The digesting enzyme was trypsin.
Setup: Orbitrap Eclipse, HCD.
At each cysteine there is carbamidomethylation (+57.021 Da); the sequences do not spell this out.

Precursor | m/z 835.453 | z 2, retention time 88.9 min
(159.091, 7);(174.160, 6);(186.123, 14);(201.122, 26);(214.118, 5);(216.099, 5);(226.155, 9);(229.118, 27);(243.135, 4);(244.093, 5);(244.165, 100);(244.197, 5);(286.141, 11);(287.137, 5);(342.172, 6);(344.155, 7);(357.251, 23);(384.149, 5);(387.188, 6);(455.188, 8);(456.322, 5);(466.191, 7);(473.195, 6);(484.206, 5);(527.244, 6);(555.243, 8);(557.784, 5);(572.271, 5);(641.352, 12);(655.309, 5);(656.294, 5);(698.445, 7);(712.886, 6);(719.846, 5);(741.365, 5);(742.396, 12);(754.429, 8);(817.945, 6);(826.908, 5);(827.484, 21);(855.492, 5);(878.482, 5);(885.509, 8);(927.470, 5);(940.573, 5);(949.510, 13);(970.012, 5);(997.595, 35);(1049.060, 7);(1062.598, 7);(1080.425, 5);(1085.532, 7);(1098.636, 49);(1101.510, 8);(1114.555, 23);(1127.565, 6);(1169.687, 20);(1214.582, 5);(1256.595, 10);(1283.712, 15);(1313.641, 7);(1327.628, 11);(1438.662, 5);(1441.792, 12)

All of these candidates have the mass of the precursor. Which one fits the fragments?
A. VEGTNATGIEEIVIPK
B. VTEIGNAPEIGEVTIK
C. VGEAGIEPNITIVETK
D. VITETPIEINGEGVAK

A

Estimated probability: 99%
Annotation:
| m/z | ion |
|---|---|
| 244.165 | y2 |
| 357.251 | y3 |
| 456.322 | y4 |
| 698.445 | y6 |
| 827.484 | y7 |
| 940.573 | y8 |
| 997.595 | y9 |
| 1098.636 | y10 |
| 1169.687 | y11 |
| 1283.712 | y12 |
| 1441.792 | y14 |
| 229.118 | b2 |
| 286.141 | b3 |
| 387.188 | b4 |
| 572.271 | b6 |
| 1101.510 | b11 |
| 1214.582 | b12 |
| 1313.641 | b13 |
| 226.155 | y2-H2O |
| 712.886 | y14-NH3 2+ |
| 484.206 | b5-NH3 |
| 555.243 | b6-NH3 |
| 655.309 | b7-H2O |
| 656.294 | b7-NH3 |
| 201.122 | a2 |
| 216.099 | int(TN) |
| 243.135 | int(IE) |
| 287.137 | int(TNA) |
| 344.155 | int(GTNA) |